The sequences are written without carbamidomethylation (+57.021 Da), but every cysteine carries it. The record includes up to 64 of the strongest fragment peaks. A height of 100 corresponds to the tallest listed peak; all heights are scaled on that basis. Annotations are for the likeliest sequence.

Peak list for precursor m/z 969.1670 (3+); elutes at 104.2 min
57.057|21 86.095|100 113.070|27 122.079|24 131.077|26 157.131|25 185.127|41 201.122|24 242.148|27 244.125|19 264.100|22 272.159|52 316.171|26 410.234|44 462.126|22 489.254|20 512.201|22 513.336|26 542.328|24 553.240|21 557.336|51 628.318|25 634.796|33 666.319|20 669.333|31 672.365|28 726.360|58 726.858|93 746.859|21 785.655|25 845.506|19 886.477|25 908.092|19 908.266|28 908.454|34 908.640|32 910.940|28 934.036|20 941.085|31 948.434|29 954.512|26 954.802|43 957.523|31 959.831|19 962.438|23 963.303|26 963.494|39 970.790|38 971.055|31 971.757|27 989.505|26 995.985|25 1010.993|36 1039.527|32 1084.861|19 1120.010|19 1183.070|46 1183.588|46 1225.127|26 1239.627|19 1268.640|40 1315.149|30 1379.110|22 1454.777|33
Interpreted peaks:
mz,ion
557.336,y5
672.365,y6 +D
886.477,y8 +TI
957.523,y9 +A
1454.777,y14
910.940,y18 2+
995.985,y20 2+ +GL
1183.070,y24 2+
1239.627,y25 2+ +I
185.127,b2 +LA
272.159,b3 +S
410.234,b5-H2O
954.512,b11-H2O
157.131,a2
963.494,p-NH3 3+
242.148,internal GLA
86.095,Imm-L/I
Putative peptide: LASVGITSVSGLAAADPSEIAATIDVPVSR with a calcium ion in place of two protons (+37.947 Da); the site is not settled, possible, 40%; or something else, possible, 60%

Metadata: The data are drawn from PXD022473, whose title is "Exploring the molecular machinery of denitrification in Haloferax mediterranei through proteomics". organism=Haloferax mediterranei ATCC 33500. Experimental condition: strain: R-4 (ATCC 33500); material: membrane fraction (detergent micelles); genotype: wild type; treatment: anaerobic with 50 mM nitrate (denitrifying); time: 6 days anaerobic incubation; medium: 20% salt water with 0.5% yeast extract; extract: Triton X-100 solubilised membrane proteins; method: reversed-phase peptide LC, positive ESI QTOF, Auto MS/MS. The peptides result from digestion with trypsin. Fragmented using CID.